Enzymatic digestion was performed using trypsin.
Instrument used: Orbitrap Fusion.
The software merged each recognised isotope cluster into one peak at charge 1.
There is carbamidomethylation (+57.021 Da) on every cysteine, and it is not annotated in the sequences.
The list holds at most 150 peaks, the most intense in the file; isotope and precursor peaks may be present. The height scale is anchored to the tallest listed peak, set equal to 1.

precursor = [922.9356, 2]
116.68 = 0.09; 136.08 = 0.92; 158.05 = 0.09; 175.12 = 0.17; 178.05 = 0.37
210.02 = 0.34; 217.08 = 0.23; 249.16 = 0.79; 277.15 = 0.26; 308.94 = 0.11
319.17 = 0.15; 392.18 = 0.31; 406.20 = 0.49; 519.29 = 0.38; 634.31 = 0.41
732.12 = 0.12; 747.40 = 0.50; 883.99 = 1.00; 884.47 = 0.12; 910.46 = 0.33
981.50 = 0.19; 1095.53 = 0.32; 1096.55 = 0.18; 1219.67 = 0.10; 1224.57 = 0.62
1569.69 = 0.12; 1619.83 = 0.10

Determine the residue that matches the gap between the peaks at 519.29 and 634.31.
The observed gap, 115.02, agrees with the residue mass of aspartate (D), 115.03.

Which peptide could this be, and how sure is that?
LYDTQENAYLDLSSGR (99%)

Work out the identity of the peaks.
immonium Y at 136.08, y1 at 175.12, DT internal at 217.08, a2 at 249.16, b2 at 277.15, y3 at 319.17, b3 at 392.18, y4 at 406.20, y5 at 519.29, y6 at 634.31, y7 at 747.40, y8 at 910.46, y9 at 981.50, y10 at 1095.53, y11 at 1224.57

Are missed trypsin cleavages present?
No, none.

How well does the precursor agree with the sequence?
The theoretical m/z is 922.9367, which gives an error of -1.2 ppm.

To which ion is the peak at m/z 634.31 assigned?
m/z 634.31 is due to y6, that is, the last 6 residues (DLSSGR), charge 1+.

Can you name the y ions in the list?
y1, y3, y4, y5, y6, y7, y8, y9, y10 and y11.